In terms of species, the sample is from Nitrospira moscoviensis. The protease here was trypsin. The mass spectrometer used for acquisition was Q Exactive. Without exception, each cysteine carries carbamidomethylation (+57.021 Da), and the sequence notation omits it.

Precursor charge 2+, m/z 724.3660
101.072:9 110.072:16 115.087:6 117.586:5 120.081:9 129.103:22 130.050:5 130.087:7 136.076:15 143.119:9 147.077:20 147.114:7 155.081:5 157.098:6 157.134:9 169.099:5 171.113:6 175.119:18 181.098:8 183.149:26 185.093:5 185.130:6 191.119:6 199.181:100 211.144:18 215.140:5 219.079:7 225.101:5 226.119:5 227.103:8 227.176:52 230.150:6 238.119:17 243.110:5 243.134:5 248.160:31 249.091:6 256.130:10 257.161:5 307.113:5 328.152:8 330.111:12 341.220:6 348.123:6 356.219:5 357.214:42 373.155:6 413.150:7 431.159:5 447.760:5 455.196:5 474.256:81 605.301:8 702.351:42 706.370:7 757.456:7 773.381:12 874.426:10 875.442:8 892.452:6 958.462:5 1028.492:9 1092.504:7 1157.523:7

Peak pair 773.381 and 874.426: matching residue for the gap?
Gap: 101.045 | Match: threonine (T) | Residue mass: 101.048

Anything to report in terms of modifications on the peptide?
Yes, modified as follows: oxidation on M5.

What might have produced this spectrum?
LLEAM(ox)TAPMPETK, confident, 99%

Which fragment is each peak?
a2 (199.181) | y4 (474.256) | b2 (227.176) | y6 (702.351) | y2 (248.160) | y1-H2O (129.103) | EAM(ox)-H2O internal (330.111) | y7 (773.381) | y8 (874.426) | PE internal (227.103) | PET internal (328.152) | y5 (605.301) | AM(ox) internal (219.079) | y1 (147.114) | y10 (1092.504) | y1-NH3 (130.087) | y2-H2O (230.150) | EAM(ox) internal (348.123) | M(ox)T internal (249.091) | LE-CO internal (215.140) | AP internal (169.099) | LE internal (243.134) | PMPE internal (455.196) | b3 (356.219)

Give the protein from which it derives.
Bifunctional NAD(P)H-hydrate repair enzyme (nnr, A0A0K2GIS6), residues 298 to 310.

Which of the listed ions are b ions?
b2 and b3.

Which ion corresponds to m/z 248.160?
That's y2 at m/z 248.160, in other words the last 2 residues (TK), charge 1+.

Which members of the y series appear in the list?
y1, y2, y4, y5, y6, y7, y8 and y10.